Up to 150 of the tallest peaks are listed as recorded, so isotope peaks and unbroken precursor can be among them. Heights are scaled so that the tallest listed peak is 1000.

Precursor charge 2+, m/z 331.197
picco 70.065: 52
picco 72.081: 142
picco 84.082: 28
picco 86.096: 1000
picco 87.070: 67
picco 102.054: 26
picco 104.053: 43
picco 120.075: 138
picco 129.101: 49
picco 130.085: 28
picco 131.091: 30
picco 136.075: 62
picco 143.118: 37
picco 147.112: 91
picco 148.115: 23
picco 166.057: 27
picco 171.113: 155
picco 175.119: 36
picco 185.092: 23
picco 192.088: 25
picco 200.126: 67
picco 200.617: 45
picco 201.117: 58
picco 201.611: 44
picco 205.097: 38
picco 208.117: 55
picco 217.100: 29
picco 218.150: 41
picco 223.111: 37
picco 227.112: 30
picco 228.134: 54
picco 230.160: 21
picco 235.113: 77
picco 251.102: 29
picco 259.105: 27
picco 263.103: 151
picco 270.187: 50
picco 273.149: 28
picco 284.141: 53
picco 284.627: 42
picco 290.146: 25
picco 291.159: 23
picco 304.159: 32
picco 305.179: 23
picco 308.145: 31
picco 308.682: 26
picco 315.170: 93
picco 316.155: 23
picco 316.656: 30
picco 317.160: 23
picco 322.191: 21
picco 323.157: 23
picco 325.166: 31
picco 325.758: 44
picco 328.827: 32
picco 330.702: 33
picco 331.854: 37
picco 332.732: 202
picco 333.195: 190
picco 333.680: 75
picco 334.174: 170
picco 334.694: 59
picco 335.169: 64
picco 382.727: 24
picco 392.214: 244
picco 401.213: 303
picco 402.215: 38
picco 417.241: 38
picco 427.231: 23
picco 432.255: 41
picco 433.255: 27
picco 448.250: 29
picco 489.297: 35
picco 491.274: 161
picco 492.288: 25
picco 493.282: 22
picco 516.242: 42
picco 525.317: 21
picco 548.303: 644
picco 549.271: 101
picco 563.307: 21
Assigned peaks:
y1 147.112
y2 218.150
y3 305.179
y4 392.214
y5 491.274
y6 548.303
b2 171.113
y1-H2O 129.101
y1-NH3 130.085
a2 143.118
parent-H2O²⁺ 322.191
imm. V 72.081
imm. L/I 86.096
y1 13C 148.115
Shortlist:
#1 LGVSSAK	near certain, 99%
Mods: none | Elemental formula: C28H52N8O10 | Monoisotopic mass: 660.3806 Da | Explained intensity: 43% | Cleavages seen: 6 of 6 | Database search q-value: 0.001 | Protein match: Amino-acid ABC transporter-binding protein YhdW (yhdW, Q88NB5) | Taxon: Pseudomonas putida | Precursor neutral mass: 660.379 Da

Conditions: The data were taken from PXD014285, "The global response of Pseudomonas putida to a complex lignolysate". This sample is of Pseudomonas putida KT2440 origin. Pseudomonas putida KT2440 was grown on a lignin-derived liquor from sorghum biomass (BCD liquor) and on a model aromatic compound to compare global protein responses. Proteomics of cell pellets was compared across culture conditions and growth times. Conditions of this sample: strain: KT2440; material: cell pellet; time: 10 hours. Proteins were digested with trypsin. Recorded on 6550 iFunnel Q-TOF LC/MS.